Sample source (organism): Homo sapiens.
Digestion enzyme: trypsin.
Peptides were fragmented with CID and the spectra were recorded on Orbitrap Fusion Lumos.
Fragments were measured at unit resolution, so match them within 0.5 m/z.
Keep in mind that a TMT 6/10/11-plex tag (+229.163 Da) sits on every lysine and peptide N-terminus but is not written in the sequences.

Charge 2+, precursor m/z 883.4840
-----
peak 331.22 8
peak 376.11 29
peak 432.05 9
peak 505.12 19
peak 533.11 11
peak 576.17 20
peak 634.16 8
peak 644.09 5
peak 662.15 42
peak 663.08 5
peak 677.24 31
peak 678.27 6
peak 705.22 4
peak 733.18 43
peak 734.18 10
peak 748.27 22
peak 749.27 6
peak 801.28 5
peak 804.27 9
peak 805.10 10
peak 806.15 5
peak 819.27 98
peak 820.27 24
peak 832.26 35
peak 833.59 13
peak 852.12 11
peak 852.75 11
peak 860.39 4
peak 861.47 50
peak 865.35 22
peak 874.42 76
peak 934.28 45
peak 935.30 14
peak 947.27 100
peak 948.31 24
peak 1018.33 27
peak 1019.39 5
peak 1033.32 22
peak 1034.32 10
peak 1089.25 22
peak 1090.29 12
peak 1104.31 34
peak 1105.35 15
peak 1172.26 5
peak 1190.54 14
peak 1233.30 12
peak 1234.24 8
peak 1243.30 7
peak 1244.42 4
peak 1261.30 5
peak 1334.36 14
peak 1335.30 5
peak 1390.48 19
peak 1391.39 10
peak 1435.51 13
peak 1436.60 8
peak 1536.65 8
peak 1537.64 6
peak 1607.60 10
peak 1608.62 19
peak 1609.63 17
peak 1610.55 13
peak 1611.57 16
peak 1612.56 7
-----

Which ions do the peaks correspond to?
m/z 376.11: y_1 +K
m/z 576.17: y_3 +AE
m/z 677.24: y_4 +T
m/z 748.27: y_5 +A
m/z 819.27: y_6 +A
m/z 934.28: y_7 +D
m/z 1033.32: y_8 +V
m/z 1104.31: y_9 +A
m/z 1334.36: y_11 +TE
m/z 1435.51: y_12 +T
m/z 331.22: b_1 +T
m/z 432.05: b_2 +T
m/z 533.11: b_3 +T
m/z 662.15: b_4 +E
m/z 733.18: b_5 +A
m/z 832.26: b_6 +V
m/z 947.27: b_7 +D
m/z 1018.33: b_8 +A
m/z 1089.25: b_9 +A
m/z 1190.54: b_10 +T
m/z 1390.48: b_12 +AE
m/z 801.28: y_6-H2O
m/z 644.09: b_4-H2O
m/z 1172.26: b_10-H2O
m/z 1243.30: b_11-H2O
m/z 634.16: a_4
m/z 705.22: a_5
m/z 804.27: a_6
m/z 505.12: y_2 or a_3
m/z 874.42: precursor-H2O 2+
m/z 663.08: b_4 M+1
m/z 678.27: y_4 M+1
m/z 734.18: b_5 M+1
m/z 749.27: y_5 M+1
m/z 820.27: y_6 M+1
m/z 935.30: y_7 M+1
m/z 948.31: b_7 M+1
m/z 1019.39: b_8 M+1
m/z 1034.32: y_8 M+1
m/z 1090.29: b_9 M+1
m/z 1105.35: y_9 M+1
m/z 1244.42: b_11-H2O M+1
m/z 1335.30: y_11 M+1
m/z 1391.39: b_12 M+1
m/z 1436.60: y_12 M+1

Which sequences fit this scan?
TTTEAVDAATAEK (prob. 99%)

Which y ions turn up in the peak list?
y1, y3, y4, y5, y6, y7, y8, y9, y11 and y12.

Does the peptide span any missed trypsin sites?
Count: 0.

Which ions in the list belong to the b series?
b1, b2, b3, b4, b5, b6, b7, b8, b9, b10 and b12.